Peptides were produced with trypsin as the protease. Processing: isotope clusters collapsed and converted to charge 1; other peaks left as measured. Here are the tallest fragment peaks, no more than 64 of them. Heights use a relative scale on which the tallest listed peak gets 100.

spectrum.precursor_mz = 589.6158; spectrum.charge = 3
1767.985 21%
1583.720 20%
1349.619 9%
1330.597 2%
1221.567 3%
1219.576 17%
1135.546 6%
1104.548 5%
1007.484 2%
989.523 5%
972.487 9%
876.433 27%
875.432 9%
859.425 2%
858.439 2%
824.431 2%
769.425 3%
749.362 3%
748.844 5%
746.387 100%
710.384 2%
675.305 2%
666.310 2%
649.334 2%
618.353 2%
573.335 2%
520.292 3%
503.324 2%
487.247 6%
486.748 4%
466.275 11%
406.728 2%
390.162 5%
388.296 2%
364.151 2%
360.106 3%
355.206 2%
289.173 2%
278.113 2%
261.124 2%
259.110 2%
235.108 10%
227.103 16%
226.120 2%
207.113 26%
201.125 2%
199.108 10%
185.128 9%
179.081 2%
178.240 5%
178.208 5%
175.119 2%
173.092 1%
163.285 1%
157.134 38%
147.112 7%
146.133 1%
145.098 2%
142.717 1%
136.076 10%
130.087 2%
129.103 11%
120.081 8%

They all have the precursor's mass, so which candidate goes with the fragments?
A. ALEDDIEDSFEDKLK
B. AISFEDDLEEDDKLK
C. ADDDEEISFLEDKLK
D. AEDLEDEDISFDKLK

B
Matches (b and y ions) = 4 for A, 9 for B, 3 for C and 3 for D.

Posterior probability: 99%
Peak labels: 120.081: F immonium, 129.103: y1-H2O, 130.087: y1-NH3, 147.112: y1, 157.134: a2, 185.128: b2, 360.106: EDD internal, 364.151: SFE internal, 388.296: y3, 486.748: y8-NH3++, 503.324: y4, 618.353: y5, 666.310: y11-NH3++, 858.439: y7-H2O, 859.425: y7-NH3, 876.433: y7, 972.487: y8-NH3, 989.523: y8, 1104.548: y9, 1219.576: y10, 1330.597: y11-H2O